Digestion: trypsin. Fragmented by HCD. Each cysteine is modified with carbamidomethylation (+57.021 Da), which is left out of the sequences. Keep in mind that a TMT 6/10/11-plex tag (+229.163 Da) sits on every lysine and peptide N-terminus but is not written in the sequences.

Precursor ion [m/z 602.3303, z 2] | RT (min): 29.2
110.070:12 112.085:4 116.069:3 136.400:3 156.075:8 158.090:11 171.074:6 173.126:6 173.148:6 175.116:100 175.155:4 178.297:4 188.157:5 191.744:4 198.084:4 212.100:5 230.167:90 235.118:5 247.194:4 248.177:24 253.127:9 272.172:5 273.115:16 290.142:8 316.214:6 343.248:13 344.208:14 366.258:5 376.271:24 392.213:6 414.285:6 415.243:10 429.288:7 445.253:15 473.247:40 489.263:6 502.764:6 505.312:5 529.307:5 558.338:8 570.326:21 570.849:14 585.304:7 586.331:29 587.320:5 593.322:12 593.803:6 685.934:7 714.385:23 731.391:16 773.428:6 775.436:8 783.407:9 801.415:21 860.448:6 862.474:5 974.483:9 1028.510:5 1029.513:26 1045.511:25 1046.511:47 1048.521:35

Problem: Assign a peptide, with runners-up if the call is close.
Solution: NEIQSIDR
Probability correct: 0.99

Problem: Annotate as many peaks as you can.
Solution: imm. R-NH3 at 112.085 | y1-NH3 at 158.090 | y1 at 175.116 | intact tag at 230.167 | y2-NH3 at 273.115 | y2 at 290.142 | a1 at 316.214 | b1 at 344.208 | a2 at 445.253 | b2 at 473.247 | a3 at 558.338 | b3 at 586.331 | parent-H2O(2+) at 593.322 | parent-NH3(2+) at 593.803 | b4 at 714.385 | y6 at 731.391 | a5 at 773.428 | b5-H2O at 783.407 | b5 at 801.415 | y7 at 860.448 | b7 at 1029.513

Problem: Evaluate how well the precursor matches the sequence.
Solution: The calculated m/z comes out at 602.3302, for an error of +0.2 ppm.

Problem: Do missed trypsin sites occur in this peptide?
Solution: Count: 0.